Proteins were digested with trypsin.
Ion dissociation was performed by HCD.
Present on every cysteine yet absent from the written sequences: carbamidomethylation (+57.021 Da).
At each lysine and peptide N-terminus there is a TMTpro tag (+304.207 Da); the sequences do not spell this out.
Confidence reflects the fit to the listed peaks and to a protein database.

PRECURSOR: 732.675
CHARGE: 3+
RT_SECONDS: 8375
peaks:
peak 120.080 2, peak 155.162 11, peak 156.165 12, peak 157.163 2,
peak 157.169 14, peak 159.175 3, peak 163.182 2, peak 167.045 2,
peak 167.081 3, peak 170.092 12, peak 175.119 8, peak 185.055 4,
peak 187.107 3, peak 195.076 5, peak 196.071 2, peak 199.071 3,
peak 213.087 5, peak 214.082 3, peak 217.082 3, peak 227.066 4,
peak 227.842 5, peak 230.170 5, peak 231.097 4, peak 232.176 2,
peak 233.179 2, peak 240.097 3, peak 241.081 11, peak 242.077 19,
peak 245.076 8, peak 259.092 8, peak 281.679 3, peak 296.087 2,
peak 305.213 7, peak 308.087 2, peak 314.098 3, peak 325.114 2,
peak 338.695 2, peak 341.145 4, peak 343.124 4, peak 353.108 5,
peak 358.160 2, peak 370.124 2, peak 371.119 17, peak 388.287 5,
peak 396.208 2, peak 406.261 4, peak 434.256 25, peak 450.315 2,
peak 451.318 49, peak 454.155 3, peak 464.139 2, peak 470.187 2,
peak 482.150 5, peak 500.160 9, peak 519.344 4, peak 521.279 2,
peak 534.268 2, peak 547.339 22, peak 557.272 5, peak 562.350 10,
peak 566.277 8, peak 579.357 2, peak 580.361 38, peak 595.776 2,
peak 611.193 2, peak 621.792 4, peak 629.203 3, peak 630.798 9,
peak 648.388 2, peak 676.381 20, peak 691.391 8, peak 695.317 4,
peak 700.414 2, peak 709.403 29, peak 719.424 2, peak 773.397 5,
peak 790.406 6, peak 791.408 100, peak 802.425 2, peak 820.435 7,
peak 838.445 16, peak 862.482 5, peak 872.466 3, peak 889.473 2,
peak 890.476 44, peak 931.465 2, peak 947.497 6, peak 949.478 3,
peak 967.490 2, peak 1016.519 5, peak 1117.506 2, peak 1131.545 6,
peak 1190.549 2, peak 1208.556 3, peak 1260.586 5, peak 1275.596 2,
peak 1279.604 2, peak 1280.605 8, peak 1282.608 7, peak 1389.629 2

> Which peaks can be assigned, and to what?
217.08 is int ED-CO | 227.07 is int ED-H2O | 231.10 is int EE-CO | 241.08 is int EE-H2O | 245.08 is int ED | 259.09 is int EE | 281.68 is y2-H2O^2 | 305.21 is cleaved tag | 358.16 is int IED | 406.26 is a1 | 434.26 is b1 | 451.32 is y1 | 519.34 is a2 | 547.34 is b2 | 562.35 is y2-H2O | 580.36 is y2 | 648.39 is a3 | 676.38 is b3 | 691.39 is y3-H2O | 709.40 is y3 | 773.40 is b4-H2O | 791.41 is b4 | 820.44 is y4-H2O | 838.45 is y4 | 862.48 is a5 | 872.47 is b5-H2O | 890.48 is b5 | 947.50 is b6 | 949.48 is y5-H2O | 967.49 is y5 | 1016.52 is b7-H3PO4 | 1131.55 is b8-H3PO4 | 1208.56 is y8-H3PO4 | 1260.59 is b9-H3PO4 | 1389.63 is b10-H3PO4

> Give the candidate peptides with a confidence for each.
EIEDVGS(+79.97)DEEEEK (prob. 99%)

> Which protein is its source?
Heat shock protein HSP 90-alpha A2 (HSP90AA2P, Q14568), residues 257 to 269; it is shared, with other genes numbering 2.

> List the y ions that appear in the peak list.
y1, y2, y3, y4 and y5.

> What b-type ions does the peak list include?
b1, b2, b3, b4, b5 and b6.

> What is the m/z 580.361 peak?
At m/z 580.361: y2, corresponding to the last 2 residues (EK), charge 1+.